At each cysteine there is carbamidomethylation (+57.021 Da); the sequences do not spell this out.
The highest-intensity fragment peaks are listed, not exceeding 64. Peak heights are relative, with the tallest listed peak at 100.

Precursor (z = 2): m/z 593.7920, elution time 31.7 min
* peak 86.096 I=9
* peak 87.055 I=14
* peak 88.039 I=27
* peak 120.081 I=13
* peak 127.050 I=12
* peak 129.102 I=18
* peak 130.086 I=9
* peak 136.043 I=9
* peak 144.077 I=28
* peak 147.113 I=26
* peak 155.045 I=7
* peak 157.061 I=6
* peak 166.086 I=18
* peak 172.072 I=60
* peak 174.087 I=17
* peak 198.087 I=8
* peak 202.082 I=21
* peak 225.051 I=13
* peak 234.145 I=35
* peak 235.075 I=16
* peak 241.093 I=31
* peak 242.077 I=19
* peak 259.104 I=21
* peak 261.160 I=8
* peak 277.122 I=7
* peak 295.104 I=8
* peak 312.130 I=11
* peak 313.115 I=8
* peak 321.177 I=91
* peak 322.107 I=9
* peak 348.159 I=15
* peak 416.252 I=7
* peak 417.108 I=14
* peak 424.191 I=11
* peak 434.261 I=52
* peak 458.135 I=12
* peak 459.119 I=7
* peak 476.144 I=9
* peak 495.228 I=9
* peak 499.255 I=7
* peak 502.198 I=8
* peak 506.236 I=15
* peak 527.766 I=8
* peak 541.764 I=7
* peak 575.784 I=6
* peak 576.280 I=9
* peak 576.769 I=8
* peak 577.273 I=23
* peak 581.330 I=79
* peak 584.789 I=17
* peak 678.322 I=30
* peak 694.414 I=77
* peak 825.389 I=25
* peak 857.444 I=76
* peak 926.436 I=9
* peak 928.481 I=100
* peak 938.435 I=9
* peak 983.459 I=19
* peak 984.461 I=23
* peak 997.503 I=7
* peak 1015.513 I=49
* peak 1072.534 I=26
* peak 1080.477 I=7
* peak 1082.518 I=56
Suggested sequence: NGSAM[Dioxidation]LFLSSK
How sure: 90%
Other possibilities: none close
Modified residues: dioxidation on M5 | Chemical formula: C50H83N13O18S | Calculated monoisotopic mass: 1185.5700 Da | Error: -0.4 ppm | Intensity explained: 70% | Bonds covered: 10 of 10 | Precursor neutral mass: 1185.569 Da | Order not shown by the fragments: none
Matched peaks: 86.096 [immonium L/I] | 87.055 [a1] | 120.081 [immonium F] | 129.102 [y1-18] | 130.086 [y1-17] | 144.077 [a2] | 147.113 [y1] | 155.045 [b2-17] | 172.072 [b2] | 234.145 [y2] | 235.075 [AM[Dioxidation] internal] | 241.093 [b3-18] | 242.077 [b3-17] | 259.104 [b3] | 261.160 [LF internal] | 277.122 [M[Dioxidation]L internal] | 312.130 [b4-18] | 313.115 [b4-17] | 321.177 [y3] | 322.107 [SAM[Dioxidation] internal] | 348.159 [AM[Dioxidation]L internal] | 416.252 [y4-18] | 424.191 [M[Dioxidation]LF internal] | 434.261 [y4] | 476.144 [b5-17] | 495.228 [AM[Dioxidation]LF internal] | 499.255 [y9-18^2] | 527.766 [y10-18^2] | 581.330 [y5] | 584.789 [precursor-18^2] | 694.414 [y6] | 857.444 [y7] | 928.481 [y8] | 997.503 [y9-18] | 1015.513 [y9] | 1072.534 [y10]

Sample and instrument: The sample is from Prevotella intermedia ATCC 25611 = DSM 20706. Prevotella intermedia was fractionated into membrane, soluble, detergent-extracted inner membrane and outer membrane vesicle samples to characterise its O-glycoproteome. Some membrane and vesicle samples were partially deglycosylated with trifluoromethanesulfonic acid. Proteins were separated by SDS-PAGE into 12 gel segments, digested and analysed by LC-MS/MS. Sample details: strain: ATCC 25611. Enzymatic digestion was performed using trypsin. Spectra from Orbitrap Fusion Lumos.